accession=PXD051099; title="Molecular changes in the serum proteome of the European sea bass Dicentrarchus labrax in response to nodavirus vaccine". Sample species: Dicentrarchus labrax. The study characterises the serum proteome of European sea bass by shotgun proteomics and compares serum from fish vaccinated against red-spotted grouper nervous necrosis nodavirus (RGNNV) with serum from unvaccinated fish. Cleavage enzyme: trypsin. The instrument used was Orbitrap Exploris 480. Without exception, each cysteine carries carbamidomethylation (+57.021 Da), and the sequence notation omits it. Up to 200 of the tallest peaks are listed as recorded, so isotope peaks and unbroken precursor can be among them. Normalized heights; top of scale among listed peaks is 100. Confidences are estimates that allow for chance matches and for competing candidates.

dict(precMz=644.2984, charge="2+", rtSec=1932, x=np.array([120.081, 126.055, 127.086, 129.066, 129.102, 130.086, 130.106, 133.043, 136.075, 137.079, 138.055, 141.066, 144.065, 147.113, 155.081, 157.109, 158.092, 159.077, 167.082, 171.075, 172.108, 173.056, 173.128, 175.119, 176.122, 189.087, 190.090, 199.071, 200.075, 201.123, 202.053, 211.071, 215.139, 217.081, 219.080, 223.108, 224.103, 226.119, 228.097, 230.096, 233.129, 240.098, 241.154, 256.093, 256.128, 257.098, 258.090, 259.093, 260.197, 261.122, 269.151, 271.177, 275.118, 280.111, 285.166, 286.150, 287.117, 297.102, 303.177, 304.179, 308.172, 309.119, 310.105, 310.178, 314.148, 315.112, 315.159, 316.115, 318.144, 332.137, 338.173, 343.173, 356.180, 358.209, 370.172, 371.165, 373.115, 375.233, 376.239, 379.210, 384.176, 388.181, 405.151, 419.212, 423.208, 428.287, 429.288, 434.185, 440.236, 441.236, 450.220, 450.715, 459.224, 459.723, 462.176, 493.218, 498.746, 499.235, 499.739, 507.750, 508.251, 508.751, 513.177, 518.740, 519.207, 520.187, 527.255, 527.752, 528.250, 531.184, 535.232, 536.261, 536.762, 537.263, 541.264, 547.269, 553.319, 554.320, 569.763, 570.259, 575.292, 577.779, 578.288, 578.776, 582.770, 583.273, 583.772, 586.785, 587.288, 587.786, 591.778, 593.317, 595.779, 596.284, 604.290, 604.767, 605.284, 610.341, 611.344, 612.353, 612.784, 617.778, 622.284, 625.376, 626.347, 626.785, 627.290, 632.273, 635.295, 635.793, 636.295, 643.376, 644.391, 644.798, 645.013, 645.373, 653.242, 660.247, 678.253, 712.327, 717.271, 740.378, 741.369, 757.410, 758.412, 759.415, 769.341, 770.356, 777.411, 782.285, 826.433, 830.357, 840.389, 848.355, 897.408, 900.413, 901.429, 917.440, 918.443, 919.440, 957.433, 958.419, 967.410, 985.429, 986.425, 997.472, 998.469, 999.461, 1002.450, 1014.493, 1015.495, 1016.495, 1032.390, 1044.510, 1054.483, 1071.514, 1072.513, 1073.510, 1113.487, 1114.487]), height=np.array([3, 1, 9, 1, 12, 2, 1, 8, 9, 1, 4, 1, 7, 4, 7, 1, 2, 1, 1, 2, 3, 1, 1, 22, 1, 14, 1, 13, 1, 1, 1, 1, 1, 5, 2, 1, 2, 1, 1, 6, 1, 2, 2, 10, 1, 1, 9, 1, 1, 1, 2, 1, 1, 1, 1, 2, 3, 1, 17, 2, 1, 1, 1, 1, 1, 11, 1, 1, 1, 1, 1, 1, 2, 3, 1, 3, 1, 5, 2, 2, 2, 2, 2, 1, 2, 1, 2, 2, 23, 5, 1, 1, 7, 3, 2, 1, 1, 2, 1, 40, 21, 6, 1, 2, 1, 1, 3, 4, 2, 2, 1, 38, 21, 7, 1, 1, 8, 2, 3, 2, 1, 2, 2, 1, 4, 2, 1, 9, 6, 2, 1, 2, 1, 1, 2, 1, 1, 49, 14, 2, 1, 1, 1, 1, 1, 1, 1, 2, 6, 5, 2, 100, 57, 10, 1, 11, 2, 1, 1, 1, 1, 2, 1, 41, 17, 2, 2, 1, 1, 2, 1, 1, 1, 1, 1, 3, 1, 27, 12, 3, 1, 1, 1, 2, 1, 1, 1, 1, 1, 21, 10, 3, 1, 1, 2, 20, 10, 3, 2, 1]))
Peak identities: y1 +R 175.119 | y2 +Q 303.177 | y3 +H 440.236 | y4 +L 553.319 | y5 +G 610.341 | y6 +F 757.410 | y6²⁺ 379.210 | y7 +C 917.440 | y7²⁺ 459.224 | y8 +P 1014.493 | y8²⁺ 507.750 | y9 +G 1071.514 | y9²⁺ 536.261 | y10²⁺ +T 586.785 | b2 +DT 217.081 | b5 +GPC 531.184 | b6 +F 678.253 | b8 +GL 848.355 | b10 +HQ 1113.487 | y1-H2O 157.109 | y1-NH3 158.092 | y2-H2O 285.166 | y2-NH3 286.150 | y3-NH3 423.208 | y5-NH3 593.317 | y6-NH3 740.378 | y7-NH3 900.413 | y7-NH3²⁺ 450.715 | y8-NH3 997.472 | y8-NH3²⁺ 499.235 | y9-NH3 1054.483 | y9-NH3²⁺ 527.752 | y10-H2O²⁺ 577.779 | b2-H2O 199.071 | b3-H2O 256.093 | b5-H2O 513.177 | b6-H2O 660.247 | b7-H2O 717.271 | b8-H2O 830.357 | b9-H2O 967.410 | a2 189.087 | p-H2O²⁺ 635.295 | int. GP-CO 127.086 | int. TG-H2O 141.066 | int. GP 155.081 | int. TG 159.077 | int. PC-CO 230.096 | int. TGP 256.128 | int. PC 258.090 | int. GLH 308.172 | int. GPC 315.112 | int. GPCF 462.176 | int. PCFGLH 712.327 | imm. F 120.081 | imm. C(cam) 133.043 | y1 M+1 176.122 | a2 M+1 190.090 | b2-H2O M+1 200.075 | b3-H2O M+1 257.098 | int. PC M+1 259.093 | y2 M+1 304.179 | int. GPC M+1 316.115 | y3 M+1 441.236 | y7²⁺ M+1 459.723 | y8-NH3²⁺ M+1 499.739 | y8²⁺ M+1 508.251 | y8²⁺ M+2 508.751 | y9-NH3²⁺ M+1 528.250 | y9²⁺ M+1 536.762 | y9²⁺ M+2 537.263 | y4 M+1 554.320 | y10²⁺ M+1 587.288 | y10²⁺ M+2 587.786 | y5 M+1 611.344 | p-H2O²⁺ M+1 635.793 | p-H2O²⁺ M+2 636.295 | y6 M+1 758.412 | y6 M+2 759.415 | y7 M+1 918.443 | y7 M+2 919.440 | y8-NH3 M+1 998.469 | y8 M+1 1015.495 | y8 M+2 1016.495 | y9 M+1 1072.513 | y9 M+2 1073.510 | b10 M+1 1114.487
First choice: DTGPCFGLHQR
Estimated confidence: 99%
Calculated monoisotopic mass: 1286.5826 Da; Intensity explained: 64%; Backbone bonds with an ion: 10 of 10; Taxon: Dicentrarchus labrax; Order taken from the database: none